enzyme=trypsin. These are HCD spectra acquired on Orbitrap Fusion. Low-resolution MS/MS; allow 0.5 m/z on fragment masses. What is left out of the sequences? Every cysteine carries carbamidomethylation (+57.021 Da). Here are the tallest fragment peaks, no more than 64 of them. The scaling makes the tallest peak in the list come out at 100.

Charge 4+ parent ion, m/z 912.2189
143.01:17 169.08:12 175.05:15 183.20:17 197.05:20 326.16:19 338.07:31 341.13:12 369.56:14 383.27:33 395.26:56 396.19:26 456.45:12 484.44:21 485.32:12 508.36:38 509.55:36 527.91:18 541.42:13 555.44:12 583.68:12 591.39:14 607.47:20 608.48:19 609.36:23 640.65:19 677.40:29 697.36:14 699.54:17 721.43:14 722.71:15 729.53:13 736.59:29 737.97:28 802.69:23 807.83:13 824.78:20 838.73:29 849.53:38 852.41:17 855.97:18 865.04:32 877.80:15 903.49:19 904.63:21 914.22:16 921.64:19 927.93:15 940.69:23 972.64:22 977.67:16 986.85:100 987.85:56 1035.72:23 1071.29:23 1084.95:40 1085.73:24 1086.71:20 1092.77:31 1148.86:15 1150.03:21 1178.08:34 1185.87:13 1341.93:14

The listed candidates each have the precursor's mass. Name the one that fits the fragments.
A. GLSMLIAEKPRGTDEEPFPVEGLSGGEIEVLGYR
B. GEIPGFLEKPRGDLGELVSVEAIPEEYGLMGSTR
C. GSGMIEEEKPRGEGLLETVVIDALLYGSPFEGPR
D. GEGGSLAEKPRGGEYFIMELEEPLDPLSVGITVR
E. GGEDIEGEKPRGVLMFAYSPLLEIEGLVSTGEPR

Selected: A, GLSMLIAEKPRGTDEEPFPVEGLSGGEIEVLGYR.

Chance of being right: 0.99
Peak labels: 175.05 = y1 +R | 338.07 = y2 +Y | 395.26 = y3 +G | 508.36 = y4 +L | 607.47 = y5 +V | 736.59 = y6 +E | 849.53 = y7 +I | 1035.72 = y9 +GE | 1092.77 = y10 +G | 609.36 = b17(3+) | 986.85 = b18(2+) +F | 1178.08 = b22(2+) | 852.41 = b24(3+) +LS | 977.67 = b18-H2O(2+) | 1084.95 = b20(2+) or b31(3+)